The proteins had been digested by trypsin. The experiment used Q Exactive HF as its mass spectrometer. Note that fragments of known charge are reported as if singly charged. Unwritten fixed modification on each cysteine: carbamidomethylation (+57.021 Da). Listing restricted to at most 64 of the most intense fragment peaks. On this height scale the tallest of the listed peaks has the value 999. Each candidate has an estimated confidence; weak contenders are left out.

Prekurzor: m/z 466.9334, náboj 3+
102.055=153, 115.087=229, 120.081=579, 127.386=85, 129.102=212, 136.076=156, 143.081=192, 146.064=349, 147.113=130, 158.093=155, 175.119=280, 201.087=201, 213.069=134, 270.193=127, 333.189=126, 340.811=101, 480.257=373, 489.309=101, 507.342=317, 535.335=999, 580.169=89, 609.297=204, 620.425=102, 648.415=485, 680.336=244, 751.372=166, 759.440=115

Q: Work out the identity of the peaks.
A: 175.119: y1 | 333.189: y3 | 480.257: y4 | 609.297: y5 | 680.336: y6 | 751.372: y7 | 270.193: b2 | 535.335: b5 | 648.415: b6 | 158.093: y1-NH3 | 507.342: a5 | 620.425: a6 | 115.087: int. AA-CO | 143.081: int. AA | 201.087: int. AE | 102.055: imm(E) | 120.081: imm(F)

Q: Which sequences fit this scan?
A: RLPPALAAEFASR (confidence 99%)

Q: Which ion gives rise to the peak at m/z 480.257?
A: m/z 480.257 represents y4, namely the last 4 residues (FASR), charge 1+.

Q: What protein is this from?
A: Non-ribosomal peptide synthetase (nrpA, Q0K0K2), residues 2900 to 2912 (shared; other genes: 1).